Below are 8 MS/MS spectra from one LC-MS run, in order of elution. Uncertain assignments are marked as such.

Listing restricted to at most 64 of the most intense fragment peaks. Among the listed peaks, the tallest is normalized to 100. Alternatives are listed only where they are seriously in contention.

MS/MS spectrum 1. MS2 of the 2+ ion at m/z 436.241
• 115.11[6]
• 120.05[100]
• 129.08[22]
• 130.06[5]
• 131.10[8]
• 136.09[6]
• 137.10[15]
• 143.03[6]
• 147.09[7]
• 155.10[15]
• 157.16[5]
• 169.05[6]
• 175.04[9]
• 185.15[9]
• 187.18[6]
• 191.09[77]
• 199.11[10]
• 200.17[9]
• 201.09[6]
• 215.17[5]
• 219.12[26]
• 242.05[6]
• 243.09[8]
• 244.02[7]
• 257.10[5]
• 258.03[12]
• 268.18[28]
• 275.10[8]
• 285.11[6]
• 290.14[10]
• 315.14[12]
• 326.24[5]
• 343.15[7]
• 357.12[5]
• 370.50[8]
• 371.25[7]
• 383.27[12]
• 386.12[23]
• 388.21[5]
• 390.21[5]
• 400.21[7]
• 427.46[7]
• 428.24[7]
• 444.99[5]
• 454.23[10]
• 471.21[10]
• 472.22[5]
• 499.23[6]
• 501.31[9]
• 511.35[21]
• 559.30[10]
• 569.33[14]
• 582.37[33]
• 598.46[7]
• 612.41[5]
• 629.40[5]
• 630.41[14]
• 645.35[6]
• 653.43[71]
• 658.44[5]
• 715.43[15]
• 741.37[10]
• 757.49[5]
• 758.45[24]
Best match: AFAAGADIK[+8.0142]
ID confidence: secure, 99%
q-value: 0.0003
Organism: Homo sapiens
Neutral mass: 870.467 Da
Peak annotations:
• 115.11[6] <?>
• 120.05[100] <imm F>
• 129.08[22] <?>
• 130.06[5] <?>
• 131.10[8] <?>
• 136.09[6] <?>
• 137.10[15] <y1-H2O>
• 143.03[6] <?>
• 147.09[7] <?>
• 155.10[15] <y1>
• 157.16[5] <?>
• 169.05[6] <?>
• 175.04[9] <?>
• 185.15[9] <?>
• 187.18[6] <?>
• 191.09[77] <a2>
• 199.11[10] <?>
• 200.17[9] <?>
• 201.09[6] <?>
• 215.17[5] <?>
• 219.12[26] <b2>
• 242.05[6] <?>
• 243.09[8] <?>
• 244.02[7] <?>
• 257.10[5] <?>
• 258.03[12] <?>
• 268.18[28] <y2>
• 275.10[8] <?>
• 285.11[6] <?>
• 290.14[10] <b3>
• 315.14[12] <?>
• 326.24[5] <?>
• 343.15[7] <b4-H2O>
• 357.12[5] <?>
• 370.50[8] <?>
• 371.25[7] <?>
• 383.27[12] <y3>
• 386.12[23] <?>
• 388.21[5] <?>
• 390.21[5] <a5>
• 400.21[7] <b5-H2O>
• 427.46[7] <?>
• 428.24[7] <?>
• 444.99[5] <?>
• 454.23[10] <y4>
• 471.21[10] <b6-H2O>
• 472.22[5] <?>
• 499.23[6] <?>
• 501.31[9] <?>
• 511.35[21] <y5>
• 559.30[10] <?>
• 569.33[14] <?>
• 582.37[33] <y6>
• 598.46[7] <?>
• 612.41[5] <?>
• 629.40[5] <?>
• 630.41[14] <?>
• 645.35[6] <?>
• 653.43[71] <y7>
• 658.44[5] <?>
• 715.43[15] <?>
• 741.37[10] <?>
• 757.49[5] <?>
• 758.45[24] <?>

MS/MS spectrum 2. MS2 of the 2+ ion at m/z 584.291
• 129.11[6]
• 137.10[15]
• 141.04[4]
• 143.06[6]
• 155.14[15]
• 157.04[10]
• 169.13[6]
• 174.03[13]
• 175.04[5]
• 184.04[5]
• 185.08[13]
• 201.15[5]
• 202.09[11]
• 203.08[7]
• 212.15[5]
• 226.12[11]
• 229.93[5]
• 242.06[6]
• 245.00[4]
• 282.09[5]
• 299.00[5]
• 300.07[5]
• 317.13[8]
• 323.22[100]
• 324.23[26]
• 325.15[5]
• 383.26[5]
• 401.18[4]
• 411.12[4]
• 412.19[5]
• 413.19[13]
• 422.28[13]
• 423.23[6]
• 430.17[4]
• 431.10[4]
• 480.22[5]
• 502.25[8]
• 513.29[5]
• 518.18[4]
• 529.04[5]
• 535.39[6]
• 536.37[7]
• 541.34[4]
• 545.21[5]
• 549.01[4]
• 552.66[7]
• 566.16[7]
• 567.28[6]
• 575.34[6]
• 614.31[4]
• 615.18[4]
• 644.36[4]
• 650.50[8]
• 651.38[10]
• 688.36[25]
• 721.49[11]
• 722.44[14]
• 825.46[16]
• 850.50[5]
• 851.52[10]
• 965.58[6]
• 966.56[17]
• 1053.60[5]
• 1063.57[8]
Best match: AASLHWTSER[+10.0083]
ID confidence: secure, 99%
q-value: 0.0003
Organism: Homo sapiens
Neutral mass: 1166.567 Da
Peak annotations:
• 129.11[6] <?>
• 137.10[15] <?>
• 141.04[4] <?>
• 143.06[6] <b2>
• 155.14[15] <?>
• 157.04[10] <?>
• 169.13[6] <?>
• 174.03[13] <?>
• 175.04[5] <?>
• 184.04[5] <?>
• 185.08[13] <y1>
• 201.15[5] <?>
• 202.09[11] <a3>
• 203.08[7] <?>
• 212.15[5] <b3-H2O>
• 226.12[11] <?>
• 229.93[5] <?>
• 242.06[6] <?>
• 245.00[4] <?>
• 282.09[5] <?>
• 299.00[5] <?>
• 300.07[5] <?>
• 317.13[8] <?>
• 323.22[100] <?>
• 324.23[26] <?>
• 325.15[5] <?>
• 383.26[5] <y3-H2O>
• 401.18[4] <y3>
• 411.12[4] <?>
• 412.19[5] <?>
• 413.19[13] <y6++>
• 422.28[13] <?>
• 423.23[6] <?>
• 430.17[4] <?>
• 431.10[4] <?>
• 480.22[5] <b5>
• 502.25[8] <y4>
• 513.29[5] <y8++>
• 518.18[4] <?>
• 529.04[5] <?>
• 535.39[6] <?>
• 536.37[7] <?>
• 541.34[4] <?>
• 545.21[5] <?>
• 549.01[4] <?>
• 552.66[7] <?>
• 566.16[7] <?>
• 567.28[6] <?>
• 575.34[6] <?>
• 614.31[4] <?>
• 615.18[4] <?>
• 644.36[4] <?>
• 650.50[8] <?>
• 651.38[10] <?>
• 688.36[25] <y5>
• 721.49[11] <?>
• 722.44[14] <?>
• 825.46[16] <y6>
• 850.50[5] <?>
• 851.52[10] <?>
• 965.58[6] <b9-H2O>
• 966.56[17] <?>
• 1053.60[5] <?>
• 1063.57[8] <?>

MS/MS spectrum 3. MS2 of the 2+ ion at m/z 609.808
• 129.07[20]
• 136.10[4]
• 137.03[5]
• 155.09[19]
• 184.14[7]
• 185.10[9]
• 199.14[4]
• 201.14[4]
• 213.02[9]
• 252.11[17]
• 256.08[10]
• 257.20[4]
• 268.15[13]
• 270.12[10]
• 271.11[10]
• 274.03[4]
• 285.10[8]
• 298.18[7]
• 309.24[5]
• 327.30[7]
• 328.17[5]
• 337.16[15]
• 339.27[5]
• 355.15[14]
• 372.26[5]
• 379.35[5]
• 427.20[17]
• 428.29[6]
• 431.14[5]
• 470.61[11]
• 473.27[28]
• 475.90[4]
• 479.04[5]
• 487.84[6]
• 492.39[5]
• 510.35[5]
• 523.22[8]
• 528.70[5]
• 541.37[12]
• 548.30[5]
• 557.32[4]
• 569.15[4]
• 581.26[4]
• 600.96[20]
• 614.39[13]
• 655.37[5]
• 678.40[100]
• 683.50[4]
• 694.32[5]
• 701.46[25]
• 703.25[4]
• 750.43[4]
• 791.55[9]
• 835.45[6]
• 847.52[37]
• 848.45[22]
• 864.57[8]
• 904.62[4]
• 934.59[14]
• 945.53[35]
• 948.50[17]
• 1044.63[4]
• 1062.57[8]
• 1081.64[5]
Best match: ASDPGLPAEEPK[+8.0142]
ID confidence: secure, 99%
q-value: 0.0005
Organism: Homo sapiens
Neutral mass: 1217.601 Da
Peak annotations:
• 129.07[20] <?>
• 136.10[4] <?>
• 137.03[5] <?>
• 155.09[19] <y1>
• 184.14[7] <?>
• 185.10[9] <?>
• 199.14[4] <?>
• 201.14[4] <?>
• 213.02[9] <?>
• 252.11[17] <y2>
• 256.08[10] <b3-H2O>
• 257.20[4] <?>
• 268.15[13] <?>
• 270.12[10] <?>
• 271.11[10] <?>
• 274.03[4] <b3>
• 285.10[8] <?>
• 298.18[7] <?>
• 309.24[5] <?>
• 327.30[7] <?>
• 328.17[5] <?>
• 337.16[15] <?>
• 339.27[5] <?>
• 355.15[14] <?>
• 372.26[5] <?>
• 379.35[5] <?>
• 427.20[17] <?>
• 428.29[6] <?>
• 431.14[5] <?>
• 470.61[11] <?>
• 473.27[28] <y9++>
• 475.90[4] <?>
• 479.04[5] <?>
• 487.84[6] <?>
• 492.39[5] <y4-H2O>
• 510.35[5] <y4>
• 523.22[8] <b6-H2O>
• 528.70[5] <?>
• 541.37[12] <b6>
• 548.30[5] <?>
• 557.32[4] <?>
• 569.15[4] <?>
• 581.26[4] <y5>
• 600.96[20] <precursor-H2O++>
• 614.39[13] <?>
• 655.37[5] <?>
• 678.40[100] <y6>
• 683.50[4] <?>
• 694.32[5] <?>
• 701.46[25] <?>
• 703.25[4] <?>
• 750.43[4] <?>
• 791.55[9] <y7>
• 835.45[6] <?>
• 847.52[37] <?>
• 848.45[22] <?>
• 864.57[8] <?>
• 904.62[4] <?>
• 934.59[14] <?>
• 945.53[35] <y9>
• 948.50[17] <?>
• 1044.63[4] <?>
• 1062.57[8] <?>
• 1081.64[5] <?>

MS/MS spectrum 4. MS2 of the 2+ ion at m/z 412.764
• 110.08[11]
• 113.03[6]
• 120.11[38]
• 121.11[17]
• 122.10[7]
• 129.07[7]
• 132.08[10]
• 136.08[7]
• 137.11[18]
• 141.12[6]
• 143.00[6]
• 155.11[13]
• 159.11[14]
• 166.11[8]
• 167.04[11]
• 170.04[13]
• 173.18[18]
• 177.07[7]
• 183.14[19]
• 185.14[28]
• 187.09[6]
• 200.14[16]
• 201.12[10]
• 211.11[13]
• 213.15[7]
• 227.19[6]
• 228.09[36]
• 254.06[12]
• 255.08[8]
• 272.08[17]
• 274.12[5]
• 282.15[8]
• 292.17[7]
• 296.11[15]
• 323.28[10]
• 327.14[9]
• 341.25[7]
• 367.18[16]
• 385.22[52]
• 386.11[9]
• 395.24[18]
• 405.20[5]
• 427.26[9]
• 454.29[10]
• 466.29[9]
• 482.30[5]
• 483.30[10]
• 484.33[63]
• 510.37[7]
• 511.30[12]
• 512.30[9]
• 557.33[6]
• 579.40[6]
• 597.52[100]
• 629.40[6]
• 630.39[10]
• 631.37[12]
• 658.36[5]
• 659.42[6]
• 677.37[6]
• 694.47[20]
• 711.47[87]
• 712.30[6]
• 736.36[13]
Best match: INLVLSR[+10.0083]
ID confidence: secure, 99%
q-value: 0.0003
Neutral mass: 823.513 Da
Peak annotations:
• 110.08[11] <?>
• 113.03[6] <?>
• 120.11[38] <?>
• 121.11[17] <?>
• 122.10[7] <?>
• 129.07[7] <?>
• 132.08[10] <?>
• 136.08[7] <?>
• 137.11[18] <?>
• 141.12[6] <?>
• 143.00[6] <?>
• 155.11[13] <?>
• 159.11[14] <?>
• 166.11[8] <?>
• 167.04[11] <y1-H2O>
• 170.04[13] <?>
• 173.18[18] <?>
• 177.07[7] <?>
• 183.14[19] <?>
• 185.14[28] <y1>
• 187.09[6] <?>
• 200.14[16] <a2>
• 201.12[10] <?>
• 211.11[13] <b2-NH3>
• 213.15[7] <?>
• 227.19[6] <?>
• 228.09[36] <b2>
• 254.06[12] <?>
• 255.08[8] <?>
• 272.08[17] <y2>
• 274.12[5] <?>
• 282.15[8] <?>
• 292.17[7] <?>
• 296.11[15] <?>
• 323.28[10] <b3-H2O>
• 327.14[9] <?>
• 341.25[7] <b3>
• 367.18[16] <?>
• 385.22[52] <y3>
• 386.11[9] <y3 13C>
• 395.24[18] <?>
• 405.20[5] <?>
• 427.26[9] <?>
• 454.29[10] <?>
• 466.29[9] <y4-H2O>
• 482.30[5] <?>
• 483.30[10] <?>
• 484.33[63] <y4>
• 510.37[7] <?>
• 511.30[12] <?>
• 512.30[9] <?>
• 557.33[6] <?>
• 579.40[6] <y5-H2O>
• 597.52[100] <y5>
• 629.40[6] <?>
• 630.39[10] <?>
• 631.37[12] <?>
• 658.36[5] <?>
• 659.42[6] <?>
• 677.37[6] <?>
• 694.47[20] <y6-NH3>
• 711.47[87] <y6>
• 712.30[6] <y6 13C>
• 736.36[13] <?>

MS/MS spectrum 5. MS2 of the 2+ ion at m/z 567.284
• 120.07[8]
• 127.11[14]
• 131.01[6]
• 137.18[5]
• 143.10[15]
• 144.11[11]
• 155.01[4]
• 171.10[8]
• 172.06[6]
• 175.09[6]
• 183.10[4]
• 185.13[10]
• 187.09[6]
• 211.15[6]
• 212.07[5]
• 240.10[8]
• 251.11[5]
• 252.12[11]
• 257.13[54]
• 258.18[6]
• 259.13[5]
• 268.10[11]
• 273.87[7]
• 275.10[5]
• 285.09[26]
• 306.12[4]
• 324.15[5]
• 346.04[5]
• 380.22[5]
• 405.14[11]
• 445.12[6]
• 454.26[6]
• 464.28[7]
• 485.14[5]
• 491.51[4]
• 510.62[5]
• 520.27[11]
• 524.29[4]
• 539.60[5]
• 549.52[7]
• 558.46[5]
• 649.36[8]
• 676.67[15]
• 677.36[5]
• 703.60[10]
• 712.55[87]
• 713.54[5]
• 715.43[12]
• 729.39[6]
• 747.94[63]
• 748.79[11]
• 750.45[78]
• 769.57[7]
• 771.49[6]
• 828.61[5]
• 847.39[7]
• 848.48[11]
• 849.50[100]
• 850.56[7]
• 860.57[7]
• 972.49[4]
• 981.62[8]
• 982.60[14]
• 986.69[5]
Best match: [+57.0215]-NLVTEDVMR
ID confidence: favoured, 70%
Neutral mass: 1132.553 Da
Peak annotations:
• 120.07[8] <?>
• 127.11[14] <?>
• 131.01[6] <?>
• 137.18[5] <?>
• 143.10[15] <?>
• 144.11[11] <?>
• 155.01[4] <?>
• 171.10[8] <?>
• 172.06[6] <?>
• 175.09[6] <y1>
• 183.10[4] <?>
• 185.13[10] <?>
• 187.09[6] <?>
• 211.15[6] <?>
• 212.07[5] <?>
• 240.10[8] <?>
• 251.11[5] <?>
• 252.12[11] <?>
• 257.13[54] <a2>
• 258.18[6] <?>
• 259.13[5] <?>
• 268.10[11] <b2-NH3>
• 273.87[7] <?>
• 275.10[5] <?>
• 285.09[26] <b2>
• 306.12[4] <y2>
• 324.15[5] <?>
• 346.04[5] <?>
• 380.22[5] <?>
• 405.14[11] <y3>
• 445.12[6] <?>
• 454.26[6] <?>
• 464.28[7] <?>
• 485.14[5] <?>
• 491.51[4] <?>
• 510.62[5] <?>
• 520.27[11] <y4>
• 524.29[4] <?>
• 539.60[5] <?>
• 549.52[7] <?>
• 558.46[5] <?>
• 649.36[8] <y5>
• 676.67[15] <?>
• 677.36[5] <?>
• 703.60[10] <?>
• 712.55[87] <?>
• 713.54[5] <?>
• 715.43[12] <?>
• 729.39[6] <b6>
• 747.94[63] <?>
• 748.79[11] <?>
• 750.45[78] <y6>
• 769.57[7] <?>
• 771.49[6] <?>
• 828.61[5] <b7>
• 847.39[7] <?>
• 848.48[11] <?>
• 849.50[100] <y7>
• 850.56[7] <y7 13C>
• 860.57[7] <?>
• 972.49[4] <?>
• 981.62[8] <?>
• 982.60[14] <?>
• 986.69[5] <?>

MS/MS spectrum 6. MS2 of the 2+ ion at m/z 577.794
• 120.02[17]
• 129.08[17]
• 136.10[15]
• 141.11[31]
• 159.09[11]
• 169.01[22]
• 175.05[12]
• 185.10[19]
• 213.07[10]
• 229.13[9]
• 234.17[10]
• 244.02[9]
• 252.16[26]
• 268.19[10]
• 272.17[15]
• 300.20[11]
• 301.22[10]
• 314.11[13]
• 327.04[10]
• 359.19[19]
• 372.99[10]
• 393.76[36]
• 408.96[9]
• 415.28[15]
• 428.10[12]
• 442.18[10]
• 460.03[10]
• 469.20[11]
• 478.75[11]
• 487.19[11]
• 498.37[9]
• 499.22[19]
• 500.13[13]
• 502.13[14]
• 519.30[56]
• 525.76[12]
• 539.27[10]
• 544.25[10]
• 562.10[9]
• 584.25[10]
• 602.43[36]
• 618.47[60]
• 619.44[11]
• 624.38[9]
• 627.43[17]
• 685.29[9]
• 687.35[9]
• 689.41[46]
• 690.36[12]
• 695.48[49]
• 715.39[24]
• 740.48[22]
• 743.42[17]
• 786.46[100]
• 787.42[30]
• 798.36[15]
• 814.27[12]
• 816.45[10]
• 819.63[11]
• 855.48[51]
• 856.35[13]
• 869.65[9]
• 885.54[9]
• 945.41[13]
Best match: IWDLQAGADR[+10.0083]
ID confidence: probable, 90%
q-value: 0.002
Organism: Homo sapiens
Neutral mass: 1153.573 Da
Peak annotations:
• 120.02[17] <?>
• 129.08[17] <?>
• 136.10[15] <?>
• 141.11[31] <?>
• 159.09[11] <imm W>
• 169.01[22] <?>
• 175.05[12] <?>
• 185.10[19] <y1>
• 213.07[10] <?>
• 229.13[9] <?>
• 234.17[10] <?>
• 244.02[9] <?>
• 252.16[26] <?>
• 268.19[10] <?>
• 272.17[15] <a2>
• 300.20[11] <y2 or b2>
• 301.22[10] <?>
• 314.11[13] <?>
• 327.04[10] <?>
• 359.19[19] <?>
• 372.99[10] <?>
• 393.76[36] <?>
• 408.96[9] <?>
• 415.28[15] <b3>
• 428.10[12] <?>
• 442.18[10] <?>
• 460.03[10] <?>
• 469.20[11] <?>
• 478.75[11] <?>
• 487.19[11] <?>
• 498.37[9] <?>
• 499.22[19] <y5>
• 500.13[13] <?>
• 502.13[14] <?>
• 519.30[56] <?>
• 525.76[12] <?>
• 539.27[10] <?>
• 544.25[10] <?>
• 562.10[9] <?>
• 584.25[10] <?>
• 602.43[36] <?>
• 618.47[60] <?>
• 619.44[11] <?>
• 624.38[9] <?>
• 627.43[17] <y6>
• 685.29[9] <?>
• 687.35[9] <?>
• 689.41[46] <?>
• 690.36[12] <?>
• 695.48[49] <?>
• 715.39[24] <?>
• 740.48[22] <y7>
• 743.42[17] <?>
• 786.46[100] <?>
• 787.42[30] <?>
• 798.36[15] <?>
• 814.27[12] <?>
• 816.45[10] <?>
• 819.63[11] <?>
• 855.48[51] <y8>
• 856.35[13] <y8 13C>
• 869.65[9] <?>
• 885.54[9] <?>
• 945.41[13] <?>

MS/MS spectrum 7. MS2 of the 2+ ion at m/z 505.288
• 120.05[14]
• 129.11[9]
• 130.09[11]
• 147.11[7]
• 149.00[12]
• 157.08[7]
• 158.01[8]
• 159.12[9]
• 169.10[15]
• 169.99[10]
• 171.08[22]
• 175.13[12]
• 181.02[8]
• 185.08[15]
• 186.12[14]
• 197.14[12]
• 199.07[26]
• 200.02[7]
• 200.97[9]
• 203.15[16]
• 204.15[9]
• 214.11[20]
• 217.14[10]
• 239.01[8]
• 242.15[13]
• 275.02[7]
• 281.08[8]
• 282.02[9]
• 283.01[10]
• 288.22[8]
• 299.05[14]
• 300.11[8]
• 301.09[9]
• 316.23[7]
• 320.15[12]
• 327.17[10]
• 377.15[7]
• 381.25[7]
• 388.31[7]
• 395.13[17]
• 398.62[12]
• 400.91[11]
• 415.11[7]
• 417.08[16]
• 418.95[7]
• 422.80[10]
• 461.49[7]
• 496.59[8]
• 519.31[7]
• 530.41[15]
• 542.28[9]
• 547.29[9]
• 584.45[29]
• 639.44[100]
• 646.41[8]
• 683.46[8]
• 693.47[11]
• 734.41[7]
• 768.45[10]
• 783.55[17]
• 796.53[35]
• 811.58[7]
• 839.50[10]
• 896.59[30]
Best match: LGAEPFPLR[+10.0083]
ID confidence: secure, 99%
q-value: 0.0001
Organism: Homo sapiens
Neutral mass: 1008.561 Da
Peak annotations:
• 120.05[14] <imm F>
• 129.11[9] <?>
• 130.09[11] <?>
• 147.11[7] <?>
• 149.00[12] <?>
• 157.08[7] <?>
• 158.01[8] <?>
• 159.12[9] <?>
• 169.10[15] <?>
• 169.99[10] <?>
• 171.08[22] <b2>
• 175.13[12] <?>
• 181.02[8] <?>
• 185.08[15] <y1>
• 186.12[14] <?>
• 197.14[12] <?>
• 199.07[26] <?>
• 200.02[7] <?>
• 200.97[9] <?>
• 203.15[16] <?>
• 204.15[9] <?>
• 214.11[20] <a3>
• 217.14[10] <?>
• 239.01[8] <?>
• 242.15[13] <b3>
• 275.02[7] <?>
• 281.08[8] <y2-NH3>
• 282.02[9] <?>
• 283.01[10] <?>
• 288.22[8] <?>
• 299.05[14] <?>
• 300.11[8] <?>
• 301.09[9] <?>
• 316.23[7] <?>
• 320.15[12] <y5++>
• 327.17[10] <?>
• 377.15[7] <y3-H2O>
• 381.25[7] <?>
• 388.31[7] <?>
• 395.13[17] <y3>
• 398.62[12] <?>
• 400.91[11] <?>
• 415.11[7] <?>
• 417.08[16] <?>
• 418.95[7] <?>
• 422.80[10] <?>
• 461.49[7] <?>
• 496.59[8] <precursor-H2O++>
• 519.31[7] <?>
• 530.41[15] <?>
• 542.28[9] <y4>
• 547.29[9] <?>
• 584.45[29] <?>
• 639.44[100] <y5>
• 646.41[8] <?>
• 683.46[8] <?>
• 693.47[11] <?>
• 734.41[7] <?>
• 768.45[10] <y6>
• 783.55[17] <?>
• 796.53[35] <?>
• 811.58[7] <?>
• 839.50[10] <y7>
• 896.59[30] <y8>

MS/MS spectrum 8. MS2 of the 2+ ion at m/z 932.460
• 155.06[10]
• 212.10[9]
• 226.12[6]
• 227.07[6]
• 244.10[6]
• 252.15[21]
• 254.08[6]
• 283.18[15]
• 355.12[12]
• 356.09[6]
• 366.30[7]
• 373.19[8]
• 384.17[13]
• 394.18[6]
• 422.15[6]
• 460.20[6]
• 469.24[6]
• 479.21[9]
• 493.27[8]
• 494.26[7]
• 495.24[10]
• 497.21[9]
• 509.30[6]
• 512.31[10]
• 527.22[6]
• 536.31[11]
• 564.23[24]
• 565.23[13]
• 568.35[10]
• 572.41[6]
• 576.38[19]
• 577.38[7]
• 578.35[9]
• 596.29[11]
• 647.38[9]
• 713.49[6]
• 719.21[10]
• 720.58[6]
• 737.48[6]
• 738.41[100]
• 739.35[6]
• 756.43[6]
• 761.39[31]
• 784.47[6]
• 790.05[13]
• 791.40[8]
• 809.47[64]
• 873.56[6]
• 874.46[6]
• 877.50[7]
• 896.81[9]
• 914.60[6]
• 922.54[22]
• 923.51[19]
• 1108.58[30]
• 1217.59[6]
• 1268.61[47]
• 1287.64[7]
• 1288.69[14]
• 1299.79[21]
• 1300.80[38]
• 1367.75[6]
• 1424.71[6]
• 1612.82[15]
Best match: VGEGPGVC[+57.0215]WLAPEQTAGK[+8.0142]
ID confidence: secure, 99%
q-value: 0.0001
Organism: Homo sapiens
Neutral mass: 1862.905 Da
Peak annotations:
• 155.06[10] <y1>
• 212.10[9] <y2>
• 226.12[6] <?>
• 227.07[6] <?>
• 244.10[6] <?>
• 252.15[21] <?>
• 254.08[6] <?>
• 283.18[15] <y3>
• 355.12[12] <?>
• 356.09[6] <?>
• 366.30[7] <y4-H2O>
• 373.19[8] <?>
• 384.17[13] <y4>
• 394.18[6] <?>
• 422.15[6] <b5-H2O>
• 460.20[6] <?>
• 469.24[6] <a6>
• 479.21[9] <b6-H2O>
• 493.27[8] <?>
• 494.26[7] <?>
• 495.24[10] <y5-NH3>
• 497.21[9] <b6>
• 509.30[6] <?>
• 512.31[10] <y5>
• 527.22[6] <?>
• 536.31[11] <?>
• 564.23[24] <?>
• 565.23[13] <?>
• 568.35[10] <a7>
• 572.41[6] <?>
• 576.38[19] <?>
• 577.38[7] <?>
• 578.35[9] <b7-H2O>
• 596.29[11] <b7>
• 647.38[9] <?>
• 713.49[6] <?>
• 719.21[10] <?>
• 720.58[6] <?>
• 737.48[6] <?>
• 738.41[100] <y7>
• 739.35[6] <y7 13C>
• 756.43[6] <b8>
• 761.39[31] <y14++>
• 784.47[6] <?>
• 790.05[13] <y15++>
• 791.40[8] <y8-H2O>
• 809.47[64] <y8>
• 873.56[6] <?>
• 874.46[6] <?>
• 877.50[7] <?>
• 896.81[9] <?>
• 914.60[6] <?>
• 922.54[22] <y9>
• 923.51[19] <?>
• 1108.58[30] <y10>
• 1217.59[6] <?>
• 1268.61[47] <y11>
• 1287.64[7] <?>
• 1288.69[14] <?>
• 1299.79[21] <?>
• 1300.80[38] <?>
• 1367.75[6] <y12>
• 1424.71[6] <y13>
• 1612.82[15] <?>

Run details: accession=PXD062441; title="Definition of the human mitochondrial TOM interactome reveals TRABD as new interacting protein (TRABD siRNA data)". Origin (species): Homo sapiens. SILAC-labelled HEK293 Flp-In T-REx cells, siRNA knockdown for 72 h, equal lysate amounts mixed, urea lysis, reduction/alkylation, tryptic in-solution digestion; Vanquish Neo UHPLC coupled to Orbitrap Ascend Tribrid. The sample: strain: HEK293 Flp-In T-REx; material: whole cell lysate; medium: SILAC DMEM high glucose with 10% dialyzed FBS; time: 72 h after siRNA transfection; silac mix: TRABD siRNA versus non-targeting siRNA. Enzymatic digestion was performed using trypsin. The instrument in this experiment was Orbitrap Ascend; ions were fragmented by HCD. The fragment scans are low resolution (about ±0.5 m/z).